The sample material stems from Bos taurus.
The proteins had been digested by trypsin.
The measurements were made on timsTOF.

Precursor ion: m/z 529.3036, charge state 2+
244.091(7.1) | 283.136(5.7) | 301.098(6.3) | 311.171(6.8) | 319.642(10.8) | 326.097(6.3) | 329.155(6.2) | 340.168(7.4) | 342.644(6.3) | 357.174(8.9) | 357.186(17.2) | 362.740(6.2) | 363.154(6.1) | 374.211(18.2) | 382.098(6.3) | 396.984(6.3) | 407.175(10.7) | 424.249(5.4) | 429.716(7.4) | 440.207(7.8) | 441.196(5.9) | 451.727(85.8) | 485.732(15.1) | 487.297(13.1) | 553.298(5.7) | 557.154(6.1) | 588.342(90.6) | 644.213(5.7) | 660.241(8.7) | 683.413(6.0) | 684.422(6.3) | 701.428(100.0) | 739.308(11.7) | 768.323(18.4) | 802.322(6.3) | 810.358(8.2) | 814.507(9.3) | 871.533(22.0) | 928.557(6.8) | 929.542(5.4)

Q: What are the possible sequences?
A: EGGLLTLAGAR (prob. 0.99)

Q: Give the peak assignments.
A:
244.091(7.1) [b3] | 283.136(5.7) [none] | 301.098(6.3) [none] | 311.171(6.8) [none] | 319.642(10.8) [none] | 326.097(6.3) [none] | 329.155(6.2) [none] | 340.168(7.4) [none] | 342.644(6.3) [none] | 357.174(8.9) [b4] | 357.186(17.2) [y4-NH3] | 362.740(6.2) [none] | 363.154(6.1) [none] | 374.211(18.2) [y4] | 382.098(6.3) [none] | 396.984(6.3) [none] | 407.175(10.7) [none] | 424.249(5.4) [none] | 429.716(7.4) [none] | 440.207(7.8) [none] | 441.196(5.9) [none] | 451.727(85.8) [none] | 485.732(15.1) [none] | 487.297(13.1) [y5] | 553.298(5.7) [b6-H2O] | 557.154(6.1) [none] | 588.342(90.6) [y6] | 644.213(5.7) [none] | 660.241(8.7) [none] | 683.413(6.0) [y7-H2O] | 684.422(6.3) [none] | 701.428(100.0) [y7] | 739.308(11.7) [none] | 768.323(18.4) [none] | 802.322(6.3) [none] | 810.358(8.2) [none] | 814.507(9.3) [y8] | 871.533(22.0) [y9] | 928.557(6.8) [y10] | 929.542(5.4) [none]

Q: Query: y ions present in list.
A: y4, y5, y6, y7, y8, y9 and y10.

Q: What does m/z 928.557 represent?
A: That's y10 at m/z 928.557, in other words the last 10 residues (GGLLTLAGAR), charge 1+.

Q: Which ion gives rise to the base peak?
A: At m/z 701.428 the ion is y7, which denotes the last 7 residues (LTLAGAR), charge 1+.

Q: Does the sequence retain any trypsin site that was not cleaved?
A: It has none.